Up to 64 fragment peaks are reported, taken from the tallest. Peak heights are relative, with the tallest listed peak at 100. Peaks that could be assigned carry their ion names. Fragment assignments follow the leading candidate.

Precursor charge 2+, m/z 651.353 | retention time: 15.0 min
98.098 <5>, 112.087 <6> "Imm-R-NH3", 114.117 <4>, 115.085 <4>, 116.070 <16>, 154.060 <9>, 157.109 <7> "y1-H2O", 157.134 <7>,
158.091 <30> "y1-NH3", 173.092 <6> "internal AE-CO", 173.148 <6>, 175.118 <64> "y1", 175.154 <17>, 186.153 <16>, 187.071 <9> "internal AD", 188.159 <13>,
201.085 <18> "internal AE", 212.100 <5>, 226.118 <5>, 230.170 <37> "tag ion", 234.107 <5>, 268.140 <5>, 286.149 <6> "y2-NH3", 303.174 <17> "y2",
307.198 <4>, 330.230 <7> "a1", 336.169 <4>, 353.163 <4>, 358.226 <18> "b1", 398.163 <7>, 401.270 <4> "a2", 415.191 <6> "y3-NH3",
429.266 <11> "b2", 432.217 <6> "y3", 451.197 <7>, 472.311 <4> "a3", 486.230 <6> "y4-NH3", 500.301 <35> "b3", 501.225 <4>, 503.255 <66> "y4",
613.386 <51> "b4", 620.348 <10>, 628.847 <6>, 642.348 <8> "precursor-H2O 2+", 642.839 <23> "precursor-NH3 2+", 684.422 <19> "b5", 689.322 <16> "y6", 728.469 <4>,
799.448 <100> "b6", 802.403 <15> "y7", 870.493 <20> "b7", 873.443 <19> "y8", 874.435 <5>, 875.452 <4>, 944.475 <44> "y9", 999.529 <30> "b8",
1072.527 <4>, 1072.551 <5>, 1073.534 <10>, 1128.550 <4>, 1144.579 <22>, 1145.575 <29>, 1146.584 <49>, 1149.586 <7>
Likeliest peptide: [TMT6plex]-QAAIADAEQR
Estimated probability: 99%
Theoretical neutral mass: 1300.6938 Da; Matched intensity: 70%; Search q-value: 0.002; Precursor neutral mass: 1300.691 Da; Specificity: one end was not made by the enzyme

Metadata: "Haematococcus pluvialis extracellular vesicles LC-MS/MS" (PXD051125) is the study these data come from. Sample details: organism: Haematococcus pluvialis; material: extracellular vesicles from culture medium; treatment: high light (350 µmol/m2/s) and sodium acetate (45 mM) stress; extract: exosome protein extraction kit, tryptic peptides; method: TMT labelling, HPLC fractionation, LC-MS/MS. The enzyme used for digestion was trypsin.